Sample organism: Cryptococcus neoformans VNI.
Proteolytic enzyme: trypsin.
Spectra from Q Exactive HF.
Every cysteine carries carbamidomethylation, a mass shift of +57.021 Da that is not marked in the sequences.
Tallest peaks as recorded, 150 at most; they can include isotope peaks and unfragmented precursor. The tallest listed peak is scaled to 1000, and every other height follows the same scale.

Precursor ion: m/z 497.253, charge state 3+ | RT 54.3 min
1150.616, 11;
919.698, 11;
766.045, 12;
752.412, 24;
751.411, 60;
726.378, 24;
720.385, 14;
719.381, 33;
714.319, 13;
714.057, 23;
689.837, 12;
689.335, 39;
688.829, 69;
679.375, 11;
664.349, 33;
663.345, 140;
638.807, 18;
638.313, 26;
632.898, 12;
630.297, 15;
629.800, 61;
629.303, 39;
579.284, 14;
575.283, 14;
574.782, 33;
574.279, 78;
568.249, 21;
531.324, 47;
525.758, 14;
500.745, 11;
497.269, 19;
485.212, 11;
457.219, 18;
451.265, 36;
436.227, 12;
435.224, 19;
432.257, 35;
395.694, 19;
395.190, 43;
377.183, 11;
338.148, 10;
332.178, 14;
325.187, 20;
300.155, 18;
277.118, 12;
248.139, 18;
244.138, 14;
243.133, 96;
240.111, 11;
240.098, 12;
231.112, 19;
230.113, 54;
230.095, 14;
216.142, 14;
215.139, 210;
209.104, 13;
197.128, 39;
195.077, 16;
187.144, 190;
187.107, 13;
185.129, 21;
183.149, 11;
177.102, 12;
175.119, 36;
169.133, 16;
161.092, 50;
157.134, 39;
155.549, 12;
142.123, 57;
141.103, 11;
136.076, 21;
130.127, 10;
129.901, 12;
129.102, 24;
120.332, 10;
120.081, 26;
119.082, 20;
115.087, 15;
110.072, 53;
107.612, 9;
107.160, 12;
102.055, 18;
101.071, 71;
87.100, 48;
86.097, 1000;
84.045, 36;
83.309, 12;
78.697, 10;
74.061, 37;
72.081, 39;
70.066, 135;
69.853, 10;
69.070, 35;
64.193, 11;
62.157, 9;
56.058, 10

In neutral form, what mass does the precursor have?
It comes to 1488.737 Da, via (m/z − 1.00728) × 3.

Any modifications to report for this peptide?
No, none.

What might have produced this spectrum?
1. ITQFEAHPDYIR: 99%

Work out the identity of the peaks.
* 70.066 = immonium P
* 74.061 = immonium T
* 84.045 = immonium E-18
* 86.097 = immonium L/I
* 87.100 = immonium L/I 13C
* 101.071 = immonium Q
* 102.055 = immonium E
* 110.072 = immonium H
* 120.081 = immonium F
* 136.076 = immonium Y
* 175.119 = y1
* 187.144 = a2
* 197.128 = b2-18
* 209.104 = int. AH
* 215.139 = b2
* 216.142 = b2 13C
* 230.113 = int. TQ
* 277.118 = int. FE
* 325.187 = b3-18
* 332.178 = y5^2
* 338.148 = int. EAH
* 377.183 = int. TQF
* 451.265 = y3
* 485.212 = int. FEAH
* 500.745 = y8^2
* 574.279 = y9^2
* 574.782 = y9^2 13C
* 575.283 = y9^2 13C2
* 629.303 = y10-18^2
* 629.800 = y10-17^2
* 630.297 = y10-17^2 13C
* 638.313 = y10^2
* 663.345 = y5
* 664.349 = y5 13C
* 688.829 = y11^2
* 689.335 = y11^2 13C
* 689.837 = y11^2 13C2

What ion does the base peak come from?
That peak, m/z 86.097, is immonium L/I: the immonium ion of leucine or isoleucine.